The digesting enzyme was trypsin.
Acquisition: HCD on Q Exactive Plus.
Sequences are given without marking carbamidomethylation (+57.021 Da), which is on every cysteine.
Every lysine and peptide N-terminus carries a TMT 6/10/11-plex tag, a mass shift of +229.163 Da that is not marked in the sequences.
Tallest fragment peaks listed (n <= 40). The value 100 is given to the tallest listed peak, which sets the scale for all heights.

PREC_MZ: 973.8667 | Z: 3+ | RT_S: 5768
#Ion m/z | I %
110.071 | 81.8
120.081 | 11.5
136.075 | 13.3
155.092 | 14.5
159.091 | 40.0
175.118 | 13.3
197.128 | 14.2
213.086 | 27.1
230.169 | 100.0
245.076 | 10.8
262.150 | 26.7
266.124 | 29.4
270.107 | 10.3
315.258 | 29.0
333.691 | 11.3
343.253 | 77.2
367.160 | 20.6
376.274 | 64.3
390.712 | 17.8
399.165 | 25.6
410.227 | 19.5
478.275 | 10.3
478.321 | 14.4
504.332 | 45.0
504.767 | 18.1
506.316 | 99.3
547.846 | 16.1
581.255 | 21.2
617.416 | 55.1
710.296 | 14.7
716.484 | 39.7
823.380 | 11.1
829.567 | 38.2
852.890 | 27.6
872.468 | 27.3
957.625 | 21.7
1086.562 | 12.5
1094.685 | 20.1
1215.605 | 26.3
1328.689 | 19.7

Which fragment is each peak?
- y1 +K, 376.274
- y2 +Q, 504.332
- y3 +I, 617.416
- y4 +V, 716.484
- y5 +L, 829.567
- y6 +Q, 957.625
- y7 +H, 1094.685
- y7^2, 547.846
- b1 +L, 343.253
- b2 +Y, 506.316
- b6, 872.468
- b8 +VD, 1086.562
- b9 +E, 1215.605
- b10 +I, 1328.689
- a1, 315.258
- a2, 478.321
- internal-PD, 213.086
- internal-DE, 245.076
- internal-HQ, 266.124
- internal-PGD, 270.107
- internal-PPGD, 367.160
- internal-PDW, 399.165
- internal-VHQL, 478.275
- internal-PPGDVD, 581.255
- imm(H), 110.071
- imm(Y), 136.075
- imm(W), 159.091
- whole tag, 230.169

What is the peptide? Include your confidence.
LYPPGDVDEIPDWVHQLVIQK, 0.99